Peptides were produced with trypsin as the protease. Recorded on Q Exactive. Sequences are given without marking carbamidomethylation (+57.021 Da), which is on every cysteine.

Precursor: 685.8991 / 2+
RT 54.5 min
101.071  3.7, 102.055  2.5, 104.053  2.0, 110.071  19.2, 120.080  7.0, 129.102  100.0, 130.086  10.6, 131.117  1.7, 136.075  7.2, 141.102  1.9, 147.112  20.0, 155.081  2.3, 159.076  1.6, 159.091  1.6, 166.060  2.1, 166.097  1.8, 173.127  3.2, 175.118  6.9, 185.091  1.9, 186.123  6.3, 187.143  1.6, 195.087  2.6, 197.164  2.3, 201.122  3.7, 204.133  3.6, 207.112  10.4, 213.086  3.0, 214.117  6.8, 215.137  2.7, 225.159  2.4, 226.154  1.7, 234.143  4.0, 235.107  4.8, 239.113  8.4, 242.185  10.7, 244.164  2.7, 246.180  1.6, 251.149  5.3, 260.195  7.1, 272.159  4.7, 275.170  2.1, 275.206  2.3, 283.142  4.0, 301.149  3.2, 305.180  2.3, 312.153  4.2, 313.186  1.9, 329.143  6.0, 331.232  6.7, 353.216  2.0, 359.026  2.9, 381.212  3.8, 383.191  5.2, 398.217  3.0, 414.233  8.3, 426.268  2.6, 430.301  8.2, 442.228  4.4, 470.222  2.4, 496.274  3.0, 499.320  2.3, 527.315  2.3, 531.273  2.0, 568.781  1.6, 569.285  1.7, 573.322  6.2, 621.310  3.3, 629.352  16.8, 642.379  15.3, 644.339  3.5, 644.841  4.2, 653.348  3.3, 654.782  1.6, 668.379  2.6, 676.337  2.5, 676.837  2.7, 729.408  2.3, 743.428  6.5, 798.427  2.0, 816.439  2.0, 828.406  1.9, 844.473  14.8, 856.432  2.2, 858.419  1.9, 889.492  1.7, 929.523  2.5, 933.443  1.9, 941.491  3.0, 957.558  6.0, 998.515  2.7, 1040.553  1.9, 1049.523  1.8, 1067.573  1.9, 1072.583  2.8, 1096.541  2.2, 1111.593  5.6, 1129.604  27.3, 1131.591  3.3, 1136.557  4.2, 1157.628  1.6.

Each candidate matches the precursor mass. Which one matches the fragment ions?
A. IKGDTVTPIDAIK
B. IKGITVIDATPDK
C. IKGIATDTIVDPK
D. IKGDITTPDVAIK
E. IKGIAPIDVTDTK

(D)

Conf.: 0.99
Assignments:
129.10	y1-H2O+
130.09	y1-NH3+
147.11	y1+
225.16	b2-NH3+
242.19	b2+
260.20	y2+
301.15	internal KGD
312.15	internal PDV
331.23	y3+
383.19	internal PDVA
414.23	b4+
430.30	y4+
496.27	internal PDVAI
499.32	a5+
527.32	b5+
629.35	y12++
642.38	y6+
729.41	b7+
743.43	y7+
844.47	y8+
941.49	b9+
957.56	y9+
1040.55	b10+
1072.58	y10+
1111.59	b11+
1129.60	y11+